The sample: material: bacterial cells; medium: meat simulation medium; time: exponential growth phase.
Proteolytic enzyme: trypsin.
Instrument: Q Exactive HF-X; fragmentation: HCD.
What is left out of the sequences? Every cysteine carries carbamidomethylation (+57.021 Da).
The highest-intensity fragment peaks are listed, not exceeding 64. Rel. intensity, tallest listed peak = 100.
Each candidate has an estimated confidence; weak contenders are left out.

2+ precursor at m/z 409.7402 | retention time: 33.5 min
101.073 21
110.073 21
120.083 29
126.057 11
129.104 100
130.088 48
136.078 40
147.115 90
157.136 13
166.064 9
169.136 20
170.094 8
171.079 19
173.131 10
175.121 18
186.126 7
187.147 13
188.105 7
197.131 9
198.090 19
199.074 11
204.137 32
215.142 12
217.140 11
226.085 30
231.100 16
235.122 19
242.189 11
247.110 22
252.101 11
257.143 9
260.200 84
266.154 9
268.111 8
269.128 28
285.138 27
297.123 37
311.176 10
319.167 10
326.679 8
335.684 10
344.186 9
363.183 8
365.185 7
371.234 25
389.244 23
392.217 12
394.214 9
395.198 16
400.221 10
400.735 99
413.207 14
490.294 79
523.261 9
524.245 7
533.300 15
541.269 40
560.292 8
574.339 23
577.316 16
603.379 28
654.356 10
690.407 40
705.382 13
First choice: QSLTELK
Confidence in the match: 0.95
Molecular formula: C35H63N9O13
Precursor error: +13.8 ppm
Backbone bonds with an ion: 6 of 6
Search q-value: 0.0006
Measured neutral mass: 817.466 Da
Order not fixed by the main ion series: none
Marked peaks:
101.073 21 a(1)
110.073 21 unassigned
120.083 29 unassigned
126.057 11 unassigned
129.104 100 y(1)-H2O
130.088 48 y(1)-NH3
136.078 40 unassigned
147.115 90 y(1)
157.136 13 unassigned
166.064 9 unassigned
169.136 20 unassigned
170.094 8 unassigned
171.079 19 unassigned
173.131 10 unassigned
175.121 18 unassigned
186.126 7 unassigned
187.147 13 int LT-CO
188.105 7 a(2)
197.131 9 int LT-H2O
198.090 19 b(2)-H2O
199.074 11 b(2)-NH3
204.137 32 unassigned
215.142 12 int LT
217.140 11 unassigned
226.085 30 unassigned
231.100 16 int TE
235.122 19 unassigned
242.189 11 y(2)-H2O
247.110 22 unassigned
252.101 11 unassigned
257.143 9 unassigned
260.200 84 y(2)
266.154 9 unassigned
268.111 8 unassigned
269.128 28 unassigned
285.138 27 unassigned
297.123 37 unassigned
311.176 10 b(3)-H2O
319.167 10 unassigned
326.679 8 unassigned
335.684 10 unassigned
344.186 9 int LTE
363.183 8 unassigned
365.185 7 unassigned
371.234 25 y(3)-H2O
389.244 23 y(3)
392.217 12 unassigned
394.214 9 unassigned
395.198 16 unassigned
400.221 10 unassigned
400.735 99 prec-H2O++
413.207 14 b(4)-NH3
490.294 79 y(4)
523.261 9 unassigned
524.245 7 unassigned
533.300 15 unassigned
541.269 40 b(5)-H2O
560.292 8 unassigned
574.339 23 unassigned
577.316 16 unassigned
603.379 28 y(5)
654.356 10 b(6)-H2O
690.407 40 y(6)
705.382 13 unassigned